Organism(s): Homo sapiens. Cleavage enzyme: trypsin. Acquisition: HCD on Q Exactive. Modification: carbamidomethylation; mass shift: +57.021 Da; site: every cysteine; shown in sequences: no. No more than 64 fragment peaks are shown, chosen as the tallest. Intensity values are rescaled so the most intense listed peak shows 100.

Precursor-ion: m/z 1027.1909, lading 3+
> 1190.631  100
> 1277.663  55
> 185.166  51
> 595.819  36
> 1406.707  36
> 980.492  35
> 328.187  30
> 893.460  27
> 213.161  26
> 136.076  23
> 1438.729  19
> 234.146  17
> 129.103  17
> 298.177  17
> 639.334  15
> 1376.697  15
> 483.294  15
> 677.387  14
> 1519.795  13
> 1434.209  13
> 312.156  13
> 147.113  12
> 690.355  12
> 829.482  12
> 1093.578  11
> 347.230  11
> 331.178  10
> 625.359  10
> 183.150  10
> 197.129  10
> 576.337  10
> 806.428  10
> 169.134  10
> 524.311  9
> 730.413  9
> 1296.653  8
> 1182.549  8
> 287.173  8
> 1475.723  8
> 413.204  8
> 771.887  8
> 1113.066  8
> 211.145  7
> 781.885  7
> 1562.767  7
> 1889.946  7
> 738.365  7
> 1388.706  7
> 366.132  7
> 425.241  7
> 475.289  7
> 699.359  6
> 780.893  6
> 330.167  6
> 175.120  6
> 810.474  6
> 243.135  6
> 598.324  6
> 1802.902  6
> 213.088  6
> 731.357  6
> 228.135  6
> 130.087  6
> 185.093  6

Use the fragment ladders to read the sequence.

The precursor's neutral mass is 3078.551 Da, given m/z 1027.1909 and charge 3+.

y ions: C-terminus first, starting mass water plus a proton (19.018):
y1 147.113: +128.095 = K
y2 234.146: +87.033 = S
y3 347.230: +113.084 = L/I
y4 475.289: +128.059 = Q
y5 576.337: +101.048 = T
y6 677.387: +101.050 = T
y7 806.428: +129.041 = E
y8 893.460: +87.032 = S
y9 980.492: +87.032 = S
y10 1093.578: +113.086 = L/I
y11 1190.631: +97.053 = P
y12 1277.663: +87.032 = S
y13 1406.707: +129.044 = E
y14 1519.795: +113.088 = L/I
End of the y ladder to MH+: 1559.76 = an open gap

Series: b; read from: N-terminus; start: a proton (1.007):
b2 213.161: +212.154 = a mass that would fit L/I + V
b3 328.187: +115.026 = D
b4 425.241: +97.054 = P
b5 524.311: +99.070 = V
b6 625.359: +101.048 = T
b8 810.474: +185.115 = a mass that would fit G + K
b? 1802.902: +992.428 = an open gap
b? 1889.946: +87.044 = S

The complement of y 1519.795 lies 750.30 from b 810.474: an open gap

That gives [212.154 Da]DPVT[185.115 Da][750.30 Da]LESPLSSETTQLSK; these steps do not settle the rest. L = Leu or Ile.

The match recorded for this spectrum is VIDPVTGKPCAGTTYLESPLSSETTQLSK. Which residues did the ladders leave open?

Gap 212.154 -> VI (212.152)
Gap 185.115 -> GK (185.116)
Gap 750.30 -> PC[+57.0215]AGTTY (750.301)
Total: 3078.543 Da calculated, 3078.551 Da from the precursor.

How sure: 0.99
Interpreted peaks: 129.10 y1-H2O, 130.09 y1-NH3, 136.08 Imm-Y, 147.11 y1, 169.13 int(PV-CO), 183.15 int(PL-CO), 185.09 int(SP), 185.17 a2, 197.13 int(PV), 211.15 int(PL), 213.09 int(DP), 213.16 b2, 234.15 y2, 243.14 int(LE), 287.17 int(TGK), 298.18 int(PVT), 312.16 int(DPV), 328.19 b3, 330.17 int(LES), 347.23 y3, 413.20 int(DPVT), 425.24 b4, 475.29 y4, 483.29 int(PVTGK), 524.31 b5, 576.34 y5, 595.82 y11(2+), 625.36 b6, 639.33 y12(2+), 677.39 y6, 690.36 b14-H2O(2+), 699.36 b14(2+), 771.89 b15-H2O(2+), 780.89 b15(2+), 806.43 y7, 810.47 b8, 893.46 y8, 980.49 y9, 1093.58 y10, 1190.63 y11, 1277.66 y12, 1376.70 y26(2+), 1388.71 y13-H2O, 1406.71 y13, 1434.21 y27(2+), 1519.80 y14, 1802.90 b17, 1889.95 b18